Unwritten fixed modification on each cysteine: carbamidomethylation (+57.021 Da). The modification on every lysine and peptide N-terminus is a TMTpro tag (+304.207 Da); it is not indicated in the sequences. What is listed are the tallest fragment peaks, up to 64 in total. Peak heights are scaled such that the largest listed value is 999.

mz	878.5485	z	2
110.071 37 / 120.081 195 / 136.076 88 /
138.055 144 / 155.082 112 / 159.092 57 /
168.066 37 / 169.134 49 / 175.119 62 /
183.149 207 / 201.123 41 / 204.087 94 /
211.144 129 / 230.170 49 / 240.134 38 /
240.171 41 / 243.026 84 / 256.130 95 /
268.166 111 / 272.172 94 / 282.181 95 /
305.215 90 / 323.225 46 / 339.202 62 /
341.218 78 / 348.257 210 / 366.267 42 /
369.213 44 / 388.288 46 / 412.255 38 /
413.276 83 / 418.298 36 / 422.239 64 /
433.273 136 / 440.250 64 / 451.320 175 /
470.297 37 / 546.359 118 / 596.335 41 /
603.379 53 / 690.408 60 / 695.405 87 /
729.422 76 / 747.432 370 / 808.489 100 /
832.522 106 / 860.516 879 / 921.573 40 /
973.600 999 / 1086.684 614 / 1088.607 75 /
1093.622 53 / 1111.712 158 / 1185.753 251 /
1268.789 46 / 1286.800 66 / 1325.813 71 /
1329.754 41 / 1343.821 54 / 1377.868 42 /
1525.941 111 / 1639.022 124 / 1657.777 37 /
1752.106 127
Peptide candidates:
* QLGSGLLLVTGPLAL (confidence 99%)
Chemical formula: C75[13C]7H143N17[15N]2O22
Monoisotopic mass: 1755.0831 Da
Mass error: -0.3 ppm
Intensity explained: 63%
Residues whose order the peaks leave open: P12-L15
Identified fragments: internal-GP (155.082), internal-PL-CO (183.149), internal-VT (201.123), internal-PL (211.144), internal-TGP (256.130), internal-GPL (268.166), internal-PLA (282.181), tag ion (305.215), internal-GPLA (339.202), internal-TGPL (369.213), y4 (413.276), b1 (433.273), y5 (470.297), b2 (546.359), b3 (603.379), b4 (690.408), b5-H2O (729.422), b5 (747.432), a6 (832.522), b6 (860.516), b7 (973.600), b8 (1086.684), b9 (1185.753), b10-H2O (1268.789), b10 (1286.800), b11-H2O (1325.813), b11 (1343.821)

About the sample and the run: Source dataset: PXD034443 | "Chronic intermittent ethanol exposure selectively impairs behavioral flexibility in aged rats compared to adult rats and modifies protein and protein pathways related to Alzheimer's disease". Taxon: Rattus norvegicus. The sample: material: hippocampus; time: aged (70 weeks old at start); tmt mix: ethanol gavage and water gavage rats; fraction: 22. Cleaved with trypsin. MS used: Q Exactive HF.